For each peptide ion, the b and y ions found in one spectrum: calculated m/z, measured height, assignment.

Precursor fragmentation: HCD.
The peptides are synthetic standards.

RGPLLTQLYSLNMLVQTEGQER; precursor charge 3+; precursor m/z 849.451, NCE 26
175.119	9	y1
304.162	9	y2
383.732	2	b7^2
424.199	3	y7^2
424.267	4	b4
432.220	7	y3
440.274	8	b8^2
473.733	3	y8^2
489.242	36	y4
521.806	11	b9^2
530.275	3	y9^2
537.351	11	b5
565.322	12	b10^2
618.284	25	y5
621.864	4	b11^2
638.398	5	b6
652.817	2	y11^2
678.885	63	b12^2
719.332	52	y6
744.406	100	b13^2
752.875	2	y13^2
766.457	15	b7
800.948	23	b14^2
847.390	92	y7
850.482	11	b15^2
879.541	23	b8
946.459	88	y8
965.035	5	b17^2
1029.556	2	b18^2
1042.604	24	b9
1059.543	42	y9
1129.636	16	b10
1186.618	2	b21^2
1190.583	12	y10
1242.720	15	b11
1304.626	19	y11
1356.763	13	b12
1417.710	3	y12
1487.804	11	b13
1504.742	4	y13
1600.888	10	b14
1699.956	7	b15

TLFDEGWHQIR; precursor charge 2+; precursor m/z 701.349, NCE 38
175.119	100	y1
215.139	59	b2
288.203	28	y2
398.714	10	y6^2
416.262	36	y3
463.236	9	y7^2
553.320	62	y4
594.283	6	y9^2
739.400	17	y5
796.421	73	y6
925.464	69	y7
1040.491	64	y8
1187.559	64	y9

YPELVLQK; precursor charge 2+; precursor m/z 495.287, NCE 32
147.113	10	y1
261.123	7	b2
275.171	9	y2
388.255	16	y3
390.166	5	b3
413.755	100	y7^2
487.324	12	y4
503.250	4	b4
600.408	26	y5
602.318	4	b5
715.403	2	b6
729.451	31	y6
826.503	28	y7

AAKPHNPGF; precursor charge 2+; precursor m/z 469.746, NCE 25
143.081	13	b2
166.086	8	y1
223.108	5	y2
271.176	5	b3
310.169	16	b6^2
320.160	100	y3
358.696	11	b7^2
387.206	34	b8^2
398.709	31	y7^2
505.288	23	b5
571.262	4	y5
619.331	70	b6
668.315	78	y6
773.405	5	b8
796.410	24	y7
867.447	5	y8

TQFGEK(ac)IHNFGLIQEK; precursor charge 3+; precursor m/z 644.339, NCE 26
147.113	1	y1
230.114	25	b2
276.155	1	y2
377.182	3	b3
404.214	2	y3
517.298	1	y4
543.291	2	y9^2
599.833	1	y10^2
684.885	5	y11^2
687.404	2	y6
749.407	3	y12^2
777.917	28	y13^2
834.472	2	y7
851.452	100	y14^2
948.515	3	y8
1085.574	5	y9
1198.658	1	y10

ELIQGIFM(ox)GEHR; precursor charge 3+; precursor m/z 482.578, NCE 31
175.119	32	y1
243.134	42	b2
249.625	3	y4^2
312.178	42	y2
323.142	17	y5^2
356.218	2	b3
396.677	86	y6^2
441.220	9	y3
453.219	14	y7^2
481.729	100	y8^2
498.242	92	y4
541.298	3	b5
545.759	38	y9^2
602.301	22	y10^2
645.277	42	y5
658.843	2	y11^2
792.346	57	y6
905.430	5	y7
962.451	28	y8
1090.510	2	y9

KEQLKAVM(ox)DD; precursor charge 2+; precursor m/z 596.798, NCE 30
249.072	29	y2
258.145	18	b2
386.203	18	b3
396.107	76	y3
472.765	35	b8^2
495.176	12	y4
499.287	35	b4
530.279	100	b9^2
627.382	41	b5
694.308	41	y6
797.488	41	b7
807.392	35	y7
935.450	47	y8
1064.493	47	y9